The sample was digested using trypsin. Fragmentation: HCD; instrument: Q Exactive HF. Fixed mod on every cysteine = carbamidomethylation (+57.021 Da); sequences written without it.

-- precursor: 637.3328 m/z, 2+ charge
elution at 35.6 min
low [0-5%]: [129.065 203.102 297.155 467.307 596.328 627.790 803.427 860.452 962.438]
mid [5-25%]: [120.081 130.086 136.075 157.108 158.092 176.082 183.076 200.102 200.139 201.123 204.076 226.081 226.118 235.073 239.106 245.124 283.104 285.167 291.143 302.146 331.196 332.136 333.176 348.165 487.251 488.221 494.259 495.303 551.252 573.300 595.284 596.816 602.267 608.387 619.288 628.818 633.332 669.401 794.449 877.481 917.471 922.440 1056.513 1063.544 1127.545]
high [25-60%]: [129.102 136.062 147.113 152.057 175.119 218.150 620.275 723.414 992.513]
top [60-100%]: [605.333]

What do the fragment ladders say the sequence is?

The 2+ precursor ion, m/z 637.3328, has neutral mass 1272.651 Da.

The y ladder begins at 19.018 (water plus a proton) and is read from the C-terminus:
y1 147.113: +128.095 = K
y2 218.150: +71.037 = A
y3 333.176: +115.026 = D
y5 551.252: +218.076 = a gap that may be A + M(+15.99), or M + S (this step gives no order)
Difference between MH+ and the last y ion: 722.41 = an unassigned stretch

For the b series, read from the N-terminus and start from a proton (1.007):
b2 285.167: +284.160 = a gap that may be Q + R (this step gives no order)
b4 495.303: +210.136 = a gap that may be L/I + P (this step gives no order)
b5 608.387: +113.084 = L/I
b6 723.414: +115.027 = D
b7 794.449: +71.035 = A
b9 1056.513: +262.064 = a gap that may be D + M(+15.99), or M + M (this step gives no order)
b10 1127.545: +71.032 = A
Last b ion to whole peptide (MH+, less water): 128.10 = K

b 794.449 plus y 333.176 differs from the neutral mass plus two protons by 147.04 = M(+15.99)

That gives [284.160][210.136]LDAM(ox)DAK; these steps do not settle the rest. Leu and Ile weigh the same, so both are written L.

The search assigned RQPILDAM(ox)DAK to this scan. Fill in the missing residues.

284.160 Da is RQ, whose residues add up to 284.160.
210.136 Da is PI, whose residues add up to 210.137.
Its calculated mass is 1272.650 Da, and the precursor gives 1272.651.

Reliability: very high, 99%
Interpreted peaks: 129.102 = y1-H2O+, 130.086 = y1-NH3+, 147.113 = y1+, 200.139 = y2-H2O+, 201.123 = y2-NH3+, 218.150 = y2+, 285.167 = b2+, 333.176 = y3+, 467.307 = a4+, 487.251 = y5-CH4SO+, 495.303 = b4+, 551.252 = y5+, 605.333 = parent-CH4SO++, 608.387 = b5+, 628.818 = parent-NH3++, 723.414 = b6+, 794.449 = b7+, 992.513 = b9-CH4SO+, 1056.513 = b9+, 1127.545 = b10+